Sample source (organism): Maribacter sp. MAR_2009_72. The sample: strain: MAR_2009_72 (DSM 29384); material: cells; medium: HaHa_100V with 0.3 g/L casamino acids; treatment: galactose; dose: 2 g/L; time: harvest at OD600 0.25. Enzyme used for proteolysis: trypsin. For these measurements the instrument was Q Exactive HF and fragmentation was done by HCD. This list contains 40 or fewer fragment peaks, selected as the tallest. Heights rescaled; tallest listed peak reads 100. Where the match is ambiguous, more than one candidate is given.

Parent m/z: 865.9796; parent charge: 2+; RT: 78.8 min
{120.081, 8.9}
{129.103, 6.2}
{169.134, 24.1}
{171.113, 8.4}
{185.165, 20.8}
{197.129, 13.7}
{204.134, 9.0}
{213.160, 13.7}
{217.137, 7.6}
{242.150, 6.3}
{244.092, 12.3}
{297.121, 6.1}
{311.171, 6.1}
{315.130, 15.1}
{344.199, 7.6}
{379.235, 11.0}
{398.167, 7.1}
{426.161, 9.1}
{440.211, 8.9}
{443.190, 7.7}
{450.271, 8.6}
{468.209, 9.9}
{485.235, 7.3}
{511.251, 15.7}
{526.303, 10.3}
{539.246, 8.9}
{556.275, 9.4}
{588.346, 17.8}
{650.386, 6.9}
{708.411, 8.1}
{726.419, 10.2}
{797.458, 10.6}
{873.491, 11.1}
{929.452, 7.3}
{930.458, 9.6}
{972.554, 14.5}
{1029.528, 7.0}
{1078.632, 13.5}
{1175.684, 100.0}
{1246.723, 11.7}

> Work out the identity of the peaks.
immonium F at 120.081, y1-18 at 129.103, b2 at 171.113, y2 at 204.134, b3 at 242.150, int NE at 244.092, int ANE-18 at 297.121, int ANE at 315.130, int PPAI at 379.235, y4 at 450.271, b5-17 at 468.209, b5 at 485.235, int PPAIF at 526.303, b6-17 at 539.246, b6 at 556.275, y11^2 at 588.346, y6 at 650.386, y7 at 797.458, y10 at 1078.632, y11 at 1175.684, y12 at 1246.723

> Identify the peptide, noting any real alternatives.
LGANEAPPAIFSIFVGK (high)

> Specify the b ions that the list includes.
b2, b3, b5 and b6.

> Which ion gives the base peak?
Assignment for m/z 1175.684: y11, i.e. the last 11 residues (PPAIFSIFVGK), charge 1+.

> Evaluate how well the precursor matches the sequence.
Against the calculated m/z of 865.9774, the error is +2.5 ppm.